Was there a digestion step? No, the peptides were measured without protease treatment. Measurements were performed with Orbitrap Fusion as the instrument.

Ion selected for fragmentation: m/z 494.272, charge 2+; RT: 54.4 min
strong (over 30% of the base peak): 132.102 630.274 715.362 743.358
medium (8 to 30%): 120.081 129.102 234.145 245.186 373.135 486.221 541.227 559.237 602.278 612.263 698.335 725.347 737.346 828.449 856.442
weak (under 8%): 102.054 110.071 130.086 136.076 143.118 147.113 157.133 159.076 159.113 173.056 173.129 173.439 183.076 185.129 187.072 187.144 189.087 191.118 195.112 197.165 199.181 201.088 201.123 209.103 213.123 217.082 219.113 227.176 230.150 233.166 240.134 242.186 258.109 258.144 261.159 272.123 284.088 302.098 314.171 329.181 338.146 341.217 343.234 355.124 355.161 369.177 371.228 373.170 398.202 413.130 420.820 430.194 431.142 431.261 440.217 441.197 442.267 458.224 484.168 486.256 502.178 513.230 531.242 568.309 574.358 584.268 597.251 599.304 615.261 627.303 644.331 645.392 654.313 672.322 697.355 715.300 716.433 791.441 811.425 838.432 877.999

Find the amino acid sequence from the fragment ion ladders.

Precursor at m/z 494.272 and 2+, hence neutral mass 986.529 Da.

The b ions, taken from the N-terminus, build up from a proton (1.007):
b2 258.144: +257.137 = possibly E + K, or R + T
b3 373.170: +115.026 = D
b4 430.194: +57.024 = G
b5 559.237: +129.043 = E
b6 630.274: +71.037 = A
b7 743.358: +113.084 = L/I
b8 856.442: +113.084 = L/I
MH+ less water exceeds the last b ion by 113.08, corresponding to L/I

Putting the steps together: <257.137>DGEALLL. This is not a full sequence. Mass does not tell L from I, so L stands for either.

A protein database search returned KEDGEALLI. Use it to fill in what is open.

KE weighs 257.138, for the gap of 257.137.
Calculated mass 986.528 Da; observed 986.529 Da.

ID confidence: 99%
Peaks accounted for: 102.054: imm. E; 132.102: y1; 157.133: int AL-CO; 159.076: int GE-CO; 173.056: int DG; 183.076: int EA-H2O; 185.129: int AL; 187.072: int GE; 201.088: int EA; 227.176: y2-H2O; 230.150: a2; 240.134: b2-H2O; 245.186: y2; 258.109: int GEA; 258.144: b2; 284.088: int EDG-H2O; 302.098: int EDG; 314.171: int EAL; 355.161: b3-H2O; 373.135: int DGEA; 373.170: b3; 430.194: b4; 431.142: int EDGE; 531.242: a5; 541.227: b5-H2O; 559.237: b5; 602.278: a6; 612.263: b6-H2O; 630.274: b6; 715.362: a7; 725.347: b7-H2O; 743.358: b7; 828.449: a8; 838.432: b8-H2O; 856.442: b8